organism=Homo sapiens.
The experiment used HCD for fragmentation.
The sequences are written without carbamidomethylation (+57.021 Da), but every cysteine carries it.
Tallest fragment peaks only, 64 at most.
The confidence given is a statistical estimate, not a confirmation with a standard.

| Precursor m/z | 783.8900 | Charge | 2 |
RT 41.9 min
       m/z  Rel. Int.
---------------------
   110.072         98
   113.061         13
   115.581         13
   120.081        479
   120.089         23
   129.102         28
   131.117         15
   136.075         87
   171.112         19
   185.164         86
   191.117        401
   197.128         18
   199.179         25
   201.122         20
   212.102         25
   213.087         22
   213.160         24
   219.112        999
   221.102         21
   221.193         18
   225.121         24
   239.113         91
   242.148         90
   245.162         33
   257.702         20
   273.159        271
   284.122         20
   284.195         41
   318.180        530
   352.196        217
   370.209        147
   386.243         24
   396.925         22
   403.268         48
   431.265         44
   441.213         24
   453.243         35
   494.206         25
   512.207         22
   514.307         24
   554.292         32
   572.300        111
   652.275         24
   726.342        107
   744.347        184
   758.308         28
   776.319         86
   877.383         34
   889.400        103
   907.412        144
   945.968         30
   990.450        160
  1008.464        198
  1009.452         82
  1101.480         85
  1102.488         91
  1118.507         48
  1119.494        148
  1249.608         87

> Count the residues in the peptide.
The peptide is 14 residues long.

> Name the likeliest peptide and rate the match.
{"FAVLQTYGDTTHTL": "confident"}

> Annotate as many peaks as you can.
b(2) 219.112, b(3) 318.180, imm(F) 120.081, a(2) 191.117, y(3)-18 352.196, y(9) 1008.464, y(7) 744.347, y(9)-18 990.450, y(10)-17 1119.494, y(3) 370.209, y(8) 907.412, y(5) 572.300, y(7)-18 726.342, y(8)-18 889.400, imm(H) 110.072, int(TH) 239.113, int(LQ) 242.148, imm(Y) 136.075, y(11) 1249.608, int(VL-28) 185.164, y(10)-18 1118.507, a(4) 403.268, b(4) 431.265, int(AVL) 284.195, y(4)-18 453.243, y(5)-18 554.292, int(VL) 213.160, int(TH-18) 221.102, int(AV) 171.112